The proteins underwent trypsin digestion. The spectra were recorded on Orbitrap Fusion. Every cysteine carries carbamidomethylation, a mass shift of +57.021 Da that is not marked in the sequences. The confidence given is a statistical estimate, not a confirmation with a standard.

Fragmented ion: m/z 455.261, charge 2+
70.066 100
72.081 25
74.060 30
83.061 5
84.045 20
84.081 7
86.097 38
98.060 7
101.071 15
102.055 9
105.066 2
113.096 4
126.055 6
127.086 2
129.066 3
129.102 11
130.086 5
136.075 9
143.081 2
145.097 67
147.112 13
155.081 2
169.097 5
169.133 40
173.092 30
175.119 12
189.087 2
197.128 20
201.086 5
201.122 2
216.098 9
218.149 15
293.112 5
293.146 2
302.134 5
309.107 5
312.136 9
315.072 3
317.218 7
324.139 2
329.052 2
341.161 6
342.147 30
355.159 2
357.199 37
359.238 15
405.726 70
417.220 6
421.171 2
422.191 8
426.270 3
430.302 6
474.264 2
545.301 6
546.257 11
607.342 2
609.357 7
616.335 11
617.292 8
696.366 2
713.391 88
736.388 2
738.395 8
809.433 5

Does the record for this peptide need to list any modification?
The answer is no.

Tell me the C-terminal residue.
R = arginine.

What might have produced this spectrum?
VPPAADALR
ID confidence: 99%
Could also be: none found

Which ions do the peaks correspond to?
imm(P) = 70.066, imm(V) = 72.081, imm(L/I) = 86.097, int AA = 143.081, int PA = 169.097, a2 = 169.133, y1 = 175.119, b2 = 197.128, int PAAD = 355.159, y7++ = 357.199, y3 = 359.238, y8++ = 405.726, y4 = 474.264, y5 = 545.301, y6 = 616.335, y7-NH3 = 696.366, y7 = 713.391

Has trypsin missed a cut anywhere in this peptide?
Count: 0.

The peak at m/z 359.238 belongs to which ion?
At m/z 359.238 the ion is y3, which denotes the last 3 residues (ALR), charge 1+.